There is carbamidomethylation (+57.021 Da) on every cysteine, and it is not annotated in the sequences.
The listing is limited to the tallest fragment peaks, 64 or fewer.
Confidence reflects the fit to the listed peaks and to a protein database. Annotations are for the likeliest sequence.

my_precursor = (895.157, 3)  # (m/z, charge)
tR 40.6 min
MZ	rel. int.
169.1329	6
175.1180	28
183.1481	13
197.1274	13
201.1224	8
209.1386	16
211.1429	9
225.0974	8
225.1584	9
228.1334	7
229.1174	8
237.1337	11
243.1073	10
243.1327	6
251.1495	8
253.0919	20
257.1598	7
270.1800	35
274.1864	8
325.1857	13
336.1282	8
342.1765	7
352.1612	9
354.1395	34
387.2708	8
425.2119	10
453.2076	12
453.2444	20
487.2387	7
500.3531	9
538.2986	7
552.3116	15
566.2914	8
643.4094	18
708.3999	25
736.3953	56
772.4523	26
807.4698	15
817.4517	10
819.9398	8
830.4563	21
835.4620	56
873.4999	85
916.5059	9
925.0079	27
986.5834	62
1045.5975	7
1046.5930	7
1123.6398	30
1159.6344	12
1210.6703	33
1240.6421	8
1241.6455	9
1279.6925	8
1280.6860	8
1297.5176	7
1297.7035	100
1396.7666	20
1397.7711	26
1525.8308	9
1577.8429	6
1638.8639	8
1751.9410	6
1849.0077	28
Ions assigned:
- y1, 175.1180
- y2, 274.1864
- y3, 387.2708
- y4, 500.3531
- y5, 643.4094
- y6, 772.4523
- y7, 873.4999
- y8, 986.5834
- y9, 1123.6398
- y10, 1210.6703
- y11, 1297.7035
- y12, 1396.7666
- y14, 1638.8639
- y14^2+, 819.9398
- y15, 1751.9410
- y16, 1849.0077
- y16^2+, 925.0079
- b3, 270.1800
- b7, 736.3953
- b8, 835.4620
- b10, 1045.5975
- b11, 1159.6344
- y2-NH3, 257.1598
- y11-H2O, 1279.6925
- y11-NH3, 1280.6860
- b8-H2O, 817.4517
- a7, 708.3999
- a8, 807.4698
- internal VP-CO, 169.1329
- internal PL-CO, 183.1481
- internal VP, 197.1274
- internal HV-CO, 209.1386
- internal PL, 211.1429
- internal SH, 225.0974
- internal LN, 228.1334
- internal HV, 237.1337
- internal NQ, 243.1073
- internal HL, 251.1495
- internal DH, 253.0919
- internal PLN, 325.1857
- internal TDH-H2O, 336.1282
- internal NQV, 342.1765
- internal DHV, 352.1612
- internal TDH, 354.1395
- internal SSHL, 425.2119
- internal TDHV, 453.2076
- internal PLNQ, 453.2444
- internal LTEE[Methyl], 487.2387
- internal PLNQV, 552.3116
- b10 13C, 1046.5930
- y12 13C, 1397.7711
Peptide: VGLLTDHVPLNQVSSHLTEE[Methyl]LIVR
How sure: 0.85
Other possibilities: none in contention
Elemental formula: C119H199N33O37 | Monoisotopic mass: 2682.4705 Da | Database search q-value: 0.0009

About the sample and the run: This sample is of Flavobacterium johnsoniae UW101 origin. The sample: strain: UW101; material: soluble fraction; extract: SDS-PAGE gel bands, trypsin digest. Proteins were subjected to digestion with trypsin. Data were collected on Orbitrap Fusion Lumos.